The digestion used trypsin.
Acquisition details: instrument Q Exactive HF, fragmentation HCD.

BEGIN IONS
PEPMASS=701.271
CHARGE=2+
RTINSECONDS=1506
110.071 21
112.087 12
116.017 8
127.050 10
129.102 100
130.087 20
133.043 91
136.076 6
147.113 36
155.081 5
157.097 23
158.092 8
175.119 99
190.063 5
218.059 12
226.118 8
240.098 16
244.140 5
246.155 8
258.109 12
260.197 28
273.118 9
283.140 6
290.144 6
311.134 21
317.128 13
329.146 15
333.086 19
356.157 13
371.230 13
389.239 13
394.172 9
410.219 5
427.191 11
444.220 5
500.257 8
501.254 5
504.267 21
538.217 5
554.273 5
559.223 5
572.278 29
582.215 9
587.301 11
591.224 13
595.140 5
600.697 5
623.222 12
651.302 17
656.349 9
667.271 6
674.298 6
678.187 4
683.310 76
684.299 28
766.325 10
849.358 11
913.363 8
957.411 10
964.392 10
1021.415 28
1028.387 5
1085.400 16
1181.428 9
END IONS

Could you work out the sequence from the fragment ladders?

At charge 2+, a precursor m/z of 701.271 gives a neutral mass of 1400.527 Da.

y series, read from the C-terminus, starting from water plus a proton (19.018):
y1 147.113: +128.095 = K
y2 260.197: +113.084 = L/I
y3 389.239: +129.042 = E
y4 504.267: +115.028 = D
y5 651.302: +147.035 = M(+15.99)
y6 766.325: +115.023 = D
y7 913.363: +147.038 = M(+15.99)
y8 1028.387: +115.024 = D
y9 1085.400: +57.013 = G
MH+ minus the last y ion: 316.13 = a gap that fits C(+57.02) + R (order open)

b-ion ladder, read starting at the N-terminus, from a single proton (1.007):
b? 157.097: +156.090 = a gap that fits R, or G + V (order open)
b? 317.128: +160.031 = C(+57.02)

Reading, N- to C-terminus: (156.090 Da)C(+57.02)GDM(+15.99)DM(+15.99)DELK (unresolved stretches are given as masses). Leu and Ile weigh the same, so both are written L.

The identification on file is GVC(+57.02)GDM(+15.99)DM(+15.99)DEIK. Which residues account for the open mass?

GV accounts for the 156.090 gap (calc. 156.090).
Calculated mass 1400.526 Da; observed 1400.527 Da.

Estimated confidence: high, 99%
Fragment assignments:
147.113: y1
260.197: y2
389.239: y3
504.267: y4
651.302: y5
766.325: y6
913.363: y7
1028.387: y8
1085.400: y9
623.222: y10(2+)
157.097: b2
317.128: b3
130.087: y1-NH3
371.230: y3-H2O
587.301: y5-CH4SO
964.392: y8-CH4SO
1021.415: y9-CH4SO
591.224: y10-CH4SO(2+)
129.102: a2
333.086: internal C(+57.02)GD
133.043: immonium C(cam)